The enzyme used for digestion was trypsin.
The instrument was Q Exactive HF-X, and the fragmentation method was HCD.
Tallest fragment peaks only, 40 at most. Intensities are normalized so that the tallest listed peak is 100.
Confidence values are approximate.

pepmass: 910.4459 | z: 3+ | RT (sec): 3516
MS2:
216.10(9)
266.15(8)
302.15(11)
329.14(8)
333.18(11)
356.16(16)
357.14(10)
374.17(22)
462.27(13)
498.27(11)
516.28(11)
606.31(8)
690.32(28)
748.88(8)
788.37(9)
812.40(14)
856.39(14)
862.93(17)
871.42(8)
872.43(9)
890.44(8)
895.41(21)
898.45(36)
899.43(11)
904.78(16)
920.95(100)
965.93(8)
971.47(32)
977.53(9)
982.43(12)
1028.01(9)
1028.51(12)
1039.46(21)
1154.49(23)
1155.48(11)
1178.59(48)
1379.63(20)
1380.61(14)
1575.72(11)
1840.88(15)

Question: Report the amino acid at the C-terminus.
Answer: K (lysine).

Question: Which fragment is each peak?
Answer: y3 +GEK at 333.18, y6 +SSV at 606.31, y9 +SSD at 895.41, y10 +S at 982.43, y11 +G at 1039.46, y12 +N[+0.9840] at 1154.49, y14 +PK at 1379.63, y14++ at 690.32, y16++ +PV at 788.37, y18++ +PA at 872.43, y19 +P at 1840.88, y19++ at 920.95, y20++ +T at 971.47, y21++ +L at 1028.01, y24++ +PGF at 1178.59, b2 +QS at 216.10, b4 +GT at 374.17, b4-H2O at 356.16, b4-NH3 at 357.14, b9-H2O at 871.42, prec-NH3+++ at 904.78, internal-PPA at 266.15, internal-PGF at 302.15, internal-PPAPV at 462.27, internal-PGFLT at 516.28, y21++ M+1 at 1028.51

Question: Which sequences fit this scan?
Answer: QSGTPGFLTPPAPVPKN[+0.9840]GSSSDSSVGEK
Assignment confidence: 0.99

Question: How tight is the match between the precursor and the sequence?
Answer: A theoretical m/z of 910.4470 puts the error at -1.2 ppm.

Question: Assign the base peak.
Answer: m/z 920.95 = y19++; the last 19 residues (PPAPVPKNGSSSDSSVGEK), charge 2+.

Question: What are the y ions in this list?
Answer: y3, y6, y9, y10, y11, y12, y14, y16, y18, y19, y20, y21 and y24.